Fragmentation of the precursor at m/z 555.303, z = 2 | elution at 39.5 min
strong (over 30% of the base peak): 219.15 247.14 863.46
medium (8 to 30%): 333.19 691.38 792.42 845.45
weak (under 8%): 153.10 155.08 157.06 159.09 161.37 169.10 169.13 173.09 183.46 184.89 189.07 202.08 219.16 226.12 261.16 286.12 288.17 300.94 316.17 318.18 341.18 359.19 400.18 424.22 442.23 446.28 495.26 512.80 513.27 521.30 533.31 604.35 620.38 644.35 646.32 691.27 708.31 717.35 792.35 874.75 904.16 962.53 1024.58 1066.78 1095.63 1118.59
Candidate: FVATSASIWK - 99%
Formula: C53H80N12O14 | Monoisotopic mass: 1108.5917 Da | Intensity explained: 81% | Bonds covered: 8 of 9 | Precursor neutral mass: 1108.591 Da | Stretches of unproven order: W9-K10
Ion assignments: 333.19 = y2 | 446.28 = y3 | 533.31 = y4 | 604.35 = y5 | 691.38 = y6 | 792.42 = y7 | 863.46 = y8 | 962.53 = y9 | 247.14 = b2 | 318.18 = b3 | 316.17 = y2-NH3 | 845.45 = y8-H2O | 646.32 = b7-H2O | 219.15 = a2 | 155.08 = int AT-H2O | 173.09 = int AT | 359.19 = int VATS | 159.09 = Imm-W

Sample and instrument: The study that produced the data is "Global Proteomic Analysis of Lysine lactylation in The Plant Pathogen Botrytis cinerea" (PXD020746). Conditions of this sample: organism: Botrytis cinerea; strain: B05.10; material: mycelium; genotype: wild type; medium: YEPD; extract: anti-lactyllysine enriched tryptic peptides. Protein digestion was performed with trypsin. Instrument: Q Exactive HF; fragmentation: HCD.